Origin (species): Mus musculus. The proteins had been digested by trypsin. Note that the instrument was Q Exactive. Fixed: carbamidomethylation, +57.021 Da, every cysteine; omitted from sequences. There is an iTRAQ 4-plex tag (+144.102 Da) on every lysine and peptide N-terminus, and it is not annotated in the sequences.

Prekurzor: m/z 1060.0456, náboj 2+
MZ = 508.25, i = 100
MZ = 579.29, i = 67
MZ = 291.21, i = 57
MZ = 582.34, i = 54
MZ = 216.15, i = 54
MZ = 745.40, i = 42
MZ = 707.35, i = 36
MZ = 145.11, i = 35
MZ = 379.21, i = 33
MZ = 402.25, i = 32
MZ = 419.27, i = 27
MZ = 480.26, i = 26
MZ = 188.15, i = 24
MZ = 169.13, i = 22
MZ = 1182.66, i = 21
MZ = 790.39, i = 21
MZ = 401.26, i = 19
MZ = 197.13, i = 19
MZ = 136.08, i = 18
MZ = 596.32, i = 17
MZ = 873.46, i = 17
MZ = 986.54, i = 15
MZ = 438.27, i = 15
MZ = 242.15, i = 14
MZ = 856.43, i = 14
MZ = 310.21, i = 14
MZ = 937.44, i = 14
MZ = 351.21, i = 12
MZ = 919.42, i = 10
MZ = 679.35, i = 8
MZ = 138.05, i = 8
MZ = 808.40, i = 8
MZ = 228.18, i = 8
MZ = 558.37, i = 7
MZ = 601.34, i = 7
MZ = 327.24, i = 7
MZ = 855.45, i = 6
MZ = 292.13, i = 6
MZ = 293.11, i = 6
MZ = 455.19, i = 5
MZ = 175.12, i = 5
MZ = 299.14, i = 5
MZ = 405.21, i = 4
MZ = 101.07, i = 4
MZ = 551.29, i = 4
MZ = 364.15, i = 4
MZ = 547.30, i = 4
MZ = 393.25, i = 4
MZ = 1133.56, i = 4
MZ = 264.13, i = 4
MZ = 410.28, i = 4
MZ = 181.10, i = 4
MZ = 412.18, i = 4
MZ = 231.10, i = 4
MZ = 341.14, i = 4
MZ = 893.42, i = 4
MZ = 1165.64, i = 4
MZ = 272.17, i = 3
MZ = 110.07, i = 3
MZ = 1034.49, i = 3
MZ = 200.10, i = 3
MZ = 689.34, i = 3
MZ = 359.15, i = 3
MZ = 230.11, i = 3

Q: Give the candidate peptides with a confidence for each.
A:
* AYEAQTEPVLQYYQK | very strong

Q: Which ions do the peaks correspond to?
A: b3 = 508.25 | b4 = 579.29 | y1 = 291.21 | y3 = 582.34 | b1 = 216.15 | y4 = 745.40 | b5 = 707.35 | intact tag = 145.11 | b2 = 379.21 | y2-NH3 = 402.25 | y2 = 419.27 | a3 = 480.26 | a1 = 188.15 | internal-PV-CO = 169.13 | y8 = 1182.66 | b6-H2O = 790.39 | y2-H2O = 401.26 | internal-PV = 197.13 | immonium Y = 136.08 | y5 = 873.46 | y6 = 986.54 | internal-PVLQ = 438.27 | internal-LQ = 242.15 | y5-NH3 = 856.43 | internal-PVL = 310.21 | b7 = 937.44 | a2 = 351.21 | b7-H2O = 919.42 | a5 = 679.35 | b6 = 808.40 | internal-QY = 292.13 | internal-YE = 293.11 | internal-QYY = 455.19 | internal-LQY = 405.21 | immonium Q = 101.07 | a4 = 551.29 | internal-YEA = 364.15 | b9 = 1133.56 | internal-QY-CO = 264.13 | internal-TE = 231.10 | internal-QTE-H2O = 341.14 | y8-NH3 = 1165.64 | b8 = 1034.49 | internal-AQ = 200.10 | b5-H2O = 689.34 | internal-QTE = 359.15 | internal-QT = 230.11

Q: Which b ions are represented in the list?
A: b1, b2, b3, b4, b5, b6, b7, b8 and b9.

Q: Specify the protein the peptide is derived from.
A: GTP:AMP phosphotransferase AK3, mitochondrial (Ak3, Q9WTP7), residues 175 to 189.